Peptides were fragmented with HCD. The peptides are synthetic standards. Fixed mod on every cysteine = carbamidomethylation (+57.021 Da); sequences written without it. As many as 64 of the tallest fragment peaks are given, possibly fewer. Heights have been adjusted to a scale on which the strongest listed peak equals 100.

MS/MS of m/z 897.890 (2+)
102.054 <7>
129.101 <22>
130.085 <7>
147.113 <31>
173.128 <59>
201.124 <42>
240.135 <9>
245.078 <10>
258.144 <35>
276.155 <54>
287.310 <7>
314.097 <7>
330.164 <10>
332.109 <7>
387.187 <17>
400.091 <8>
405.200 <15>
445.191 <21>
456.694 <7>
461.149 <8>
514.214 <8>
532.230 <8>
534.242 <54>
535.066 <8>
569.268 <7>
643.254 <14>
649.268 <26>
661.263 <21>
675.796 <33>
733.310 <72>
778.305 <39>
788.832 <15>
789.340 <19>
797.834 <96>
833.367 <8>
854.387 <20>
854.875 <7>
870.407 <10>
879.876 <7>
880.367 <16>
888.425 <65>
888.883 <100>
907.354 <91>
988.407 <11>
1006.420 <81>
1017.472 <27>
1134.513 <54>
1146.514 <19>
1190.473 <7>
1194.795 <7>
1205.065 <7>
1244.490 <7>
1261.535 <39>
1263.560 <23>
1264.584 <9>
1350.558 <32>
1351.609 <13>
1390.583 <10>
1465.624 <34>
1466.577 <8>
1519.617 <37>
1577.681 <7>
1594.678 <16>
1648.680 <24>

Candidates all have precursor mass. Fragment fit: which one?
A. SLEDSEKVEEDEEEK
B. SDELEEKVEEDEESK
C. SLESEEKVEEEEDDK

Choice A, SLEDSEKVEEDEEEK. Matched b and y ions per candidate: 28 for A, 6 for B and 9 for C.

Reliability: 0.99
Assignments: 102.05 -> Imm-E, 129.10 -> y1-H2O, 130.09 -> y1-NH3, 147.11 -> y1, 173.13 -> a2, 201.12 -> b2, 245.08 -> internal-ED, 258.14 -> y2-H2O, 276.16 -> y2, 314.10 -> internal-EDS-H2O, 330.16 -> b3, 332.11 -> internal-EDS, 387.19 -> y3-H2O, 405.20 -> y3, 445.19 -> b4, 461.15 -> internal-EDSE, 514.21 -> b5-H2O, 532.23 -> b5, 534.24 -> y4, 643.25 -> b6-H2O, 649.27 -> y5, 661.26 -> b6, 675.80 -> y11^2+, 733.31 -> y12^2+, 778.31 -> y6, 788.83 -> y13-H2O^2+, 789.34 -> y13-H2O^2+ M+1, 797.83 -> y13^2+, 854.39 -> y14^2+, 870.41 -> b8-H2O, 888.43 -> b8, 888.88 -> p-H2O^2+, 907.35 -> y7, 988.41 -> y8-H2O, 1006.42 -> y8, 1017.47 -> b9, 1134.51 -> y9, 1146.51 -> b10, 1261.54 -> b11, 1263.56 -> y10, 1390.58 -> b12, 1465.62 -> y12, 1519.62 -> b13, 1594.68 -> y13, 1648.68 -> b14